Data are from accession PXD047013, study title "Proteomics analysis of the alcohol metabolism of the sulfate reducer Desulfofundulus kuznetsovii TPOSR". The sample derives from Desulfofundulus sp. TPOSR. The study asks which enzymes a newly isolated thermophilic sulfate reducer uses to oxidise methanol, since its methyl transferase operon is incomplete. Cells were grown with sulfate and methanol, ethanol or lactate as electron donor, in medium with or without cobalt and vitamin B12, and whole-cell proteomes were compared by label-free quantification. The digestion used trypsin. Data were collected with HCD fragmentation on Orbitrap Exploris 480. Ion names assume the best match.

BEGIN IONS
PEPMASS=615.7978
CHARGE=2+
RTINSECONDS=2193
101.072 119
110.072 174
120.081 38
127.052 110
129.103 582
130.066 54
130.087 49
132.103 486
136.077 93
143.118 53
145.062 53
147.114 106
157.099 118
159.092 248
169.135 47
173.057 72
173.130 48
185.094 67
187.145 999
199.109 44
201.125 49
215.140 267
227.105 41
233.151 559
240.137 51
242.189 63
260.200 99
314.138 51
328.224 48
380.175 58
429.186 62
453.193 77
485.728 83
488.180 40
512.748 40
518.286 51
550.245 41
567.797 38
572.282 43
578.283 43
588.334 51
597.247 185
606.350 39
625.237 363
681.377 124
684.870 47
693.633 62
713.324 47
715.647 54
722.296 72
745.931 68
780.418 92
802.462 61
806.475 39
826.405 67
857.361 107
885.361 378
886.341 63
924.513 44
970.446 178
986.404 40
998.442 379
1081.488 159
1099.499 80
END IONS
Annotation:
132.103 → y1 +L
233.151 → y2 +T
606.350 → y5 +PYL
173.057 → b2 +GD
488.180 → b4 +WE
625.237 → b5 +H
722.296 → b6 +P
885.361 → b7 +Y
998.442 → b8 +L
1099.499 → b9 +T
550.245 → b9^2
215.140 → y2-18
328.224 → y3-18
588.334 → y5-18
578.283 → y9-18^2
1081.488 → b9-18
145.062 → a2
597.247 → a5
857.361 → a7
970.446 → a8
453.193 → int. WEH
110.072 → immonium H
136.077 → immonium Y
159.092 → immonium W
Assignment: GDWEHPYLTL (99%)
Calculated monoisotopic mass: 1229.5717 Da
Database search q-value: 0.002
Precursor neutral mass: 1229.581 Da
Cleavage: one end was not made by the enzyme